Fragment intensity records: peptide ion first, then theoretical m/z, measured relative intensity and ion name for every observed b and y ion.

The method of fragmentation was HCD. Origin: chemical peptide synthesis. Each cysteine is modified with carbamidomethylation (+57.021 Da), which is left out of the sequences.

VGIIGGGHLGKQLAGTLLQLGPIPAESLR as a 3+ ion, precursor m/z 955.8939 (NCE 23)
    175.119 8 y1
    270.181 8 b3
    441.756 4 y8++
    672.367 26 y6
    691.389 4 b8
    730.423 9 b16++
    786.965 11 b17++
    843.507 29 b18++
    882.504 49 y8
    907.536 36 b19++
    939.526 100 y9
    964.078 55 b20++
    992.589 32 b21++
    1052.610 24 y10
    1097.657 9 b23++
    1180.668 16 y11
    1181.702 5 b25++
    1230.732 3 b13
    1242.208 3 y25++
    1293.753 4 y12
    1301.769 4 b14

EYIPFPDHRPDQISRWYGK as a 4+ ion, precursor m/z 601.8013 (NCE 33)
    147.113 14 y1
    293.113 28 b2
    500.232 3 b8++
    514.936 19 y12+++
    519.280 3 y8++
    553.277 6 y4
    553.278 6 y13+++
    585.629 49 y14+++
    625.320 3 y10++
    634.652 13 y15+++
    667.003 19 y16+++
    703.370 4 y11++
    771.900 57 y12++
    796.410 7 y6
    804.894 3 b13++
    829.413 7 y13++
    877.940 100 y14++
    909.494 4 y7
    951.474 8 y15++
    1000.000 3 y16++
    1037.553 7 y8
    1249.632 3 y10

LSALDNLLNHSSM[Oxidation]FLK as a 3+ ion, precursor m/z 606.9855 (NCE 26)
    147.113 3 y1
    201.123 24 b2
    260.197 2 y2
    272.160 6 b3
    385.245 1 b4
    407.265 1 y3
    433.215 1 y7++
    490.237 1 y8++
    546.779 4 y9++
    603.321 3 y10++
    614.314 1 b6
    641.333 1 y5
    660.342 16 y11++
    717.856 42 y12++
    728.365 5 y6
    774.398 41 y13++
    809.917 100 y14++
    853.433 97 y15++
    865.424 5 y7
    979.467 8 y8
    1092.551 5 y9

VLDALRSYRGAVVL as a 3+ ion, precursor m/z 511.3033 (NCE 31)
    132.102 15 y1
    213.160 6 b2
    231.170 3 y2
    328.187 1 b3
    399.224 1 b4
    510.801 1 y9++
    537.806 1 b9++
    566.317 1 b10++
    567.343 1 y10++
    601.836 8 b11++
    602.862 16 y11++
    651.370 51 b12++
    660.375 100 y12++
    700.904 35 b13++
    716.917 49 y13++
    864.494 1 y8
    1301.732 1 b12

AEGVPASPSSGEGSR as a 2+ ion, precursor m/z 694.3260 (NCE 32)
    175.119 1 y1
    201.087 15 b2
    258.108 31 b3
    319.172 2 y3
    357.177 5 b4
    388.680 3 y8++
    432.196 4 y9++
    448.215 1 y4
    454.230 1 b5
    505.237 1 y5
    516.241 24 y11++
    525.267 1 b6
    565.775 1 y12++
    592.269 2 y6
    612.299 1 b7
    679.301 2 y7
    776.353 20 y8
    863.385 13 y9
    934.422 7 y10
    1031.475 100 y11
    1130.544 1 y12
    1187.565 2 y13

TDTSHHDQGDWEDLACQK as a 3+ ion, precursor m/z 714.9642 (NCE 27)
    147.113 9 y1
    217.082 25 b2
    275.171 12 y2
    318.130 3 b3
    397.657 3 b7++
    432.200 2 y7++
    435.202 30 y3
    461.686 16 b8++
    490.197 14 b9++
    506.239 49 y4
    525.240 8 y8++
    542.221 6 b5
    547.710 100 b10++
    619.323 39 y5
    640.750 40 b11++
    675.293 3 y11++
    679.279 11 b6
    705.271 46 b12++
    734.350 90 y6
    762.785 83 b13++
    794.306 16 b7
    801.336 12 y13++
    819.327 21 b14++
    854.845 16 b15++
    863.393 64 y7
    869.866 12 y14++
    913.382 12 y15++
    922.365 7 b8
    934.861 7 b16++
    963.905 47 y16++
    979.386 3 b9
    998.890 3 b17++
    1021.419 12 y17++
    1049.472 32 y8
    1094.413 46 b10
    1164.499 9 y9
    1221.521 16 y10
    1280.493 7 b11
    1464.606 2 y12

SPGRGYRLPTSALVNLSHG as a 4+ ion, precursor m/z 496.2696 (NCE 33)
    185.092 1 b2
    213.098 36 y2
    300.130 21 y3
    313.666 2 y6++
    413.214 14 y4
    444.246 2 b8++
    527.257 37 y5
    543.296 4 b10++
    586.812 27 b11++
    622.331 100 b12++
    626.326 17 y6
    678.873 84 b13++
    728.407 6 b14++
    739.410 3 y7
    785.428 4 b15++
    1243.654 2 b12

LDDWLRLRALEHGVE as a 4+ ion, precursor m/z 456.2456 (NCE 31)
    148.060 38 y1
    229.118 6 b2
    247.129 10 y2
    441.209 3 y4
    493.612 14 y12+++
    506.944 20 b12+++
    512.283 43 y9++
    525.951 10 b13+++
    531.955 18 y13+++
    570.297 100 y14+++
    691.383 33 b11++
    788.423 4 b13++
    797.428 5 y13++

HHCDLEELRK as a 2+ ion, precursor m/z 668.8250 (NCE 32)
    147.113 10 y1
    275.125 65 b2
    416.298 20 y3
    531.766 6 y8++
    545.341 7 y4
    595.772 8 b9++
    600.296 100 y9++
    787.467 18 y6
    902.494 17 y7
    921.352 7 b7
    1062.525 79 y8
    1199.584 16 y9

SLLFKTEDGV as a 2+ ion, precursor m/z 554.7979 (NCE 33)
    118.086 15 y1
    175.108 13 y2
    201.123 100 b2
    290.135 9 y3
    314.207 19 b3
    419.177 1 y4
    454.740 3 y8++
    461.276 2 b4
    520.225 13 y5
    648.320 58 y6
    690.419 1 b6
    795.388 87 y7
    819.461 3 b7
    908.472 68 y8
    934.488 3 b8
    991.509 3 b9

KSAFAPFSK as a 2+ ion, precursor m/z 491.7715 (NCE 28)
    147.113 12 y1
    216.134 13 b2
    234.145 20 y2
    287.171 3 b3
    301.668 2 b6++
    381.213 3 y3
    434.240 4 b4
    478.266 53 y4
    505.277 12 b5
    549.303 19 y5
    602.330 2 b6
    696.372 20 y6
    749.398 12 b7
    767.409 42 y7
    836.430 16 b8
    854.441 100 y8

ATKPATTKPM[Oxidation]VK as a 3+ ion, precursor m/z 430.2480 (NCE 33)
    147.113 33 y1
    173.092 18 b2
    245.638 7 y4++
    246.181 21 y2
    446.252 10 y8++
    490.269 100 y4
    494.778 67 y9++
    558.826 10 y10++
    570.325 8 b6
    618.364 16 y5
    719.412 13 y6
    820.460 24 y7
    891.497 24 y8
    988.550 19 y9

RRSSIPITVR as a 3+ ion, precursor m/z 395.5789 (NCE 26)
    157.108 7 b2++
    175.119 49 y1
    200.624 10 b3++
    244.140 23 b4++
    274.187 3 y2
    293.190 66 y5++
    300.682 32 b5++
    349.209 6 b6++
    375.235 33 y3
    400.242 6 b3
    405.751 17 b7++
    456.275 46 b8++
    488.319 26 y4
    505.809 43 b9++
    514.814 17 y9++
    585.372 100 y5
    600.358 9 b5
    698.456 7 y6
    785.488 8 y7
    872.520 6 y8

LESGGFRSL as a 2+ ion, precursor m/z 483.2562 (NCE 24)
    132.102 1 y1
    219.134 1 y2
    243.134 67 b2
    261.655 1 y4++
    290.166 1 y5++
    318.677 1 y6++
    330.166 6 b3
    362.193 5 y7++
    374.193 1 b7++
    375.235 3 y3
    387.187 1 b4
    417.709 3 b8++
    426.714 2 y8++
    444.209 1 b5
    522.303 3 y4
    579.325 5 y5
    591.277 1 b6
    636.346 13 y6
    723.378 100 y7
    747.378 1 b7
    834.410 3 b8
    852.421 10 y8